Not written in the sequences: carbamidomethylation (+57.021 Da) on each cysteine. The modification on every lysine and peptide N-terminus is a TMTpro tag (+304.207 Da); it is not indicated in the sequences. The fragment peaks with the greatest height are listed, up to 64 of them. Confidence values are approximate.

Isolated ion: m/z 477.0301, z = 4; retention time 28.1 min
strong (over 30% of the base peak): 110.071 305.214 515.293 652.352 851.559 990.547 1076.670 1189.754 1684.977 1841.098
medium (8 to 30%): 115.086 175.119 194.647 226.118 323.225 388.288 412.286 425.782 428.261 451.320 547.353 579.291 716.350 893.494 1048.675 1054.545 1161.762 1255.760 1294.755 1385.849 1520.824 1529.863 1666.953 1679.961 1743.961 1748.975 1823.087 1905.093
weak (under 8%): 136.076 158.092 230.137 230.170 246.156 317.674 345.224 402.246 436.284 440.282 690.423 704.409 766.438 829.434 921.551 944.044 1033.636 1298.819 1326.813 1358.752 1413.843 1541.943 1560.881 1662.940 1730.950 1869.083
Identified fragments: 110.071 imm H; 158.092 y1-NH3; 175.119 y1; 246.156 y2; 305.214 whole tag; 345.224 y3; 428.261 y4-CH4SO; 515.293 y5-CH4SO; 579.291 y5; 652.352 y6-CH4SO; 716.350 y6; 829.434 y7; 851.559 b2; 893.494 y8-CH4SO; 990.547 y9-CH4SO; 1048.675 a4; 1054.545 y9; 1076.670 b4; 1161.762 a5; 1189.754 b5; 1298.819 a6; 1326.813 b6; 1385.849 a7; 1413.843 b7; 1560.881 b8; 1905.093 precursor
Leading candidate: NKPQLHSM[Oxidation]VAR
Confidence: 0.99
Elemental formula: C70[13C]14H143N21[15N]4O22S; Calculated monoisotopic mass: 1904.0911 Da; Explained intensity: 63%; Protein match: PiggyBac transposable element derived 5 (Pgbd5, D3ZSZ4); Position in protein: 316-326

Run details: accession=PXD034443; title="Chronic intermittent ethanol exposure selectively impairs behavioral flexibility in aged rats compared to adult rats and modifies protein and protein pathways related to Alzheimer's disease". Sample species: Rattus norvegicus. Sample details: material: hippocampus; time: young adult (8 weeks old at start); tmt mix: ethanol gavage and water gavage rats; fraction: 16. Peptides were produced with trypsin as the protease. Instrument: Q Exactive HF.